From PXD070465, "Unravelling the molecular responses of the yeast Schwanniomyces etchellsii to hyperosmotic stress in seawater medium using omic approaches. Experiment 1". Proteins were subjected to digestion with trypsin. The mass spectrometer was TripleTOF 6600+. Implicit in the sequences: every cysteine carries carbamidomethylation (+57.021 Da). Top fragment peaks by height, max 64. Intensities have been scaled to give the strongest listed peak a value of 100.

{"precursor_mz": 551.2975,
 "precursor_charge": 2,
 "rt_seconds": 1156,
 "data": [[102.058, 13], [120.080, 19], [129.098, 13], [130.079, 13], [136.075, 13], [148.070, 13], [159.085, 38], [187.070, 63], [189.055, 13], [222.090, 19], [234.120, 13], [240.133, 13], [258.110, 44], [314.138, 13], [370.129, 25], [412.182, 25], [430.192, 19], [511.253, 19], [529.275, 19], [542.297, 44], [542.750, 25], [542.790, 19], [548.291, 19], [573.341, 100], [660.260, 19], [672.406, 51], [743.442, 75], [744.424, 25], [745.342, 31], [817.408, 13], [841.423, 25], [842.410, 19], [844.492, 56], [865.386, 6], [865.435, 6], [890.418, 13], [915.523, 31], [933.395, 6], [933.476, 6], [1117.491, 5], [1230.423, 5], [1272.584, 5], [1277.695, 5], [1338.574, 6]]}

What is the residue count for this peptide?
It contains 11 residues.

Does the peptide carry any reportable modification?
No modification to report.

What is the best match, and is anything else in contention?
1) DAATAVGEIVR (prob. 0.99)

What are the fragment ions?
  573.341 y5
  672.406 y6
  743.442 y7
  844.492 y8
  915.523 y9
  187.070 b2
  258.110 b3
  430.192 b5
  412.182 b5-H2O
  511.253 b6-H2O
  542.297 p-H2O++
  542.790 p-NH3++

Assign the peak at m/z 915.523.
m/z 915.523 represents y9, namely the last 9 residues (ATAVGEIVR), charge 1+.